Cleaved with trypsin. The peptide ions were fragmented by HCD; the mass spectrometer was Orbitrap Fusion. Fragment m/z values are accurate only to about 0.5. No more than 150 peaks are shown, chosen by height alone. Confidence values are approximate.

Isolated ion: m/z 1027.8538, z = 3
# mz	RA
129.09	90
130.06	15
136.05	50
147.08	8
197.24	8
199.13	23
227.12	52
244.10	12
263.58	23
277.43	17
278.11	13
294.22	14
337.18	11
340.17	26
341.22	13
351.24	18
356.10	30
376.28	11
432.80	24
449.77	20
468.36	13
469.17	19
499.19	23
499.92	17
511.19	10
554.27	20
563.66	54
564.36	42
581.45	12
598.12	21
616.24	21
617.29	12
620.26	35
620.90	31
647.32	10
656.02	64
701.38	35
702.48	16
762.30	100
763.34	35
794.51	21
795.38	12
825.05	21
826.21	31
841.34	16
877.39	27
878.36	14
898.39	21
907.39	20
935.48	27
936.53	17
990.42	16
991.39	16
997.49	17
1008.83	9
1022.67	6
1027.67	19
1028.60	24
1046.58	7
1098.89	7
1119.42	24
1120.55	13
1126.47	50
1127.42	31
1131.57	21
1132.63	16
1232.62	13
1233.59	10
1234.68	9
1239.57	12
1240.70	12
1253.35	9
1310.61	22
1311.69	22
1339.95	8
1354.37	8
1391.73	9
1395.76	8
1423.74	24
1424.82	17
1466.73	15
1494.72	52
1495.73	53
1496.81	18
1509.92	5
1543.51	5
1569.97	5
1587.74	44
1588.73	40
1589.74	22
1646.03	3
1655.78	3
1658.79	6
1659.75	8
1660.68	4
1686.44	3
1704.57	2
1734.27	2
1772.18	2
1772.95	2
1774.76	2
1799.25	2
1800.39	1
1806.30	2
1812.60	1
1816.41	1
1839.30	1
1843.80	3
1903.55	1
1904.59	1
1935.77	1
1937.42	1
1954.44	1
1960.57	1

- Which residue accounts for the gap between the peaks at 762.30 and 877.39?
  The interval measures 115.09 and matches aspartate (D), residue mass 115.03.

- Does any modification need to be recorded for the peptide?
  No modification to report.

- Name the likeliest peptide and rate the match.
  {"RGTATEPQGVEIALAPEELELDPSAMTQK": 0.99}

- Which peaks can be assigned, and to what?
  147.08 is y1, 376.28 is y3, 762.30 is y7, 877.39 is y8, 990.42 is y9, 1119.42 is y10, 1232.62 is y11, 1587.74 is y14, 794.51 is y14^2, 1658.79 is y15, 244.10 is b5^2, 616.24 is b6, 841.34 is b8, 898.39 is b9, 449.77 is b9^2, 997.49 is b10, 499.19 is b10^2, 1126.47 is b11, 563.66 is b11^2, 1239.57 is b12, 620.26 is b12^2, 1310.61 is b13, 656.02 is b13^2, 1423.74 is b14, 1494.72 is b15, 1046.58 is b20^2, 647.32 is y6-H2O, 469.17 is b5-H2O, 129.09 is a1 or y1-H2O, 763.34 is y7 iso1, 878.36 is y8 iso1, 1120.55 is y10 iso1, 1127.42 is b11 iso1, 1240.70 is b12 iso1, 1311.69 is b13 iso1, 1424.82 is b14 iso1, 1495.73 is b15 iso1, 1588.73 is y14 iso1

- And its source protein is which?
  Splicing factor 3B subunit 2 isoform X1 (sf3b2.S, A0A8J0V556), residues 677 to 705.

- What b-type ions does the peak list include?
  b5, b6, b8, b9, b10, b11, b12, b13, b14, b15 and b20.